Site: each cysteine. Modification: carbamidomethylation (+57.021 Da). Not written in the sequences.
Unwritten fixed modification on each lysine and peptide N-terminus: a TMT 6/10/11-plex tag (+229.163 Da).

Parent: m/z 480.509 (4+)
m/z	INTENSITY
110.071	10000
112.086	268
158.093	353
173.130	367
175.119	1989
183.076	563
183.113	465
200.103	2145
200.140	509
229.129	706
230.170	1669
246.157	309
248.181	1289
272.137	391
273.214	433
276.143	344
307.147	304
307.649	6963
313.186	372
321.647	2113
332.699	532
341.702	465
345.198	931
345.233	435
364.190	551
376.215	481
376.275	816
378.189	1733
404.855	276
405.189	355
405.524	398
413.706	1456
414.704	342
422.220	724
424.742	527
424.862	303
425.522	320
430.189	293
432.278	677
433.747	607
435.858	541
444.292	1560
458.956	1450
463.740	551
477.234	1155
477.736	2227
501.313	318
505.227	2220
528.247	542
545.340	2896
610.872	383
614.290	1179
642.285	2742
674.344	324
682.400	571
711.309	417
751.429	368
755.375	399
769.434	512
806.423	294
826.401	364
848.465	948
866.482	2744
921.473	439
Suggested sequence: DCHLAQVPSHTVVAR (0.99)
Mods: only the fixed ones
Monoisotopic mass: 1918.0046 Da
Intensity explained: 68%
Bond coverage: 13 of 14
Protein: Serotransferrin (TF, P02787)
Organism: Homo sapiens
Observed mass: 1918.007 Da
Interpreted peaks:
m/z 110.071: Imm-H
m/z 545.340: y5+
m/z 866.482: y8+
m/z 642.285: b3+
m/z 477.736: b6++
m/z 505.227: b2+
m/z 200.103: internal-AQ
m/z 321.647: b3++
m/z 175.119: y1+
m/z 378.189: b4++
m/z 230.170: whole tag
m/z 444.292: y4+
m/z 413.706: b5++
m/z 614.290: a3+
m/z 477.234: a2+
m/z 848.465: y8-H2O+
m/z 345.198: b1+
m/z 229.129: y2-NH3+
m/z 433.747: y8++
m/z 682.400: y6+
m/z 332.699: y6-H2O++
m/z 424.742: y8-H2O++
m/z 769.434: y7+
m/z 376.215: y7-H2O++
m/z 341.702: y6++
m/z 755.375: b4+
m/z 313.186: internal-LAQ
m/z 751.429: y7-H2O+
m/z 826.401: b5+
m/z 158.093: y1-NH3+
m/z 246.157: y2+
m/z 112.086: Imm-R-NH3

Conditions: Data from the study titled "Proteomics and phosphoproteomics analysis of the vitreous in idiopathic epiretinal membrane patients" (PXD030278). The sample analysed here came from Homo sapiens. Experimental condition: material: vitreous humor. Digestion enzyme: trypsin. Measured on Orbitrap Exploris 480 (HCD).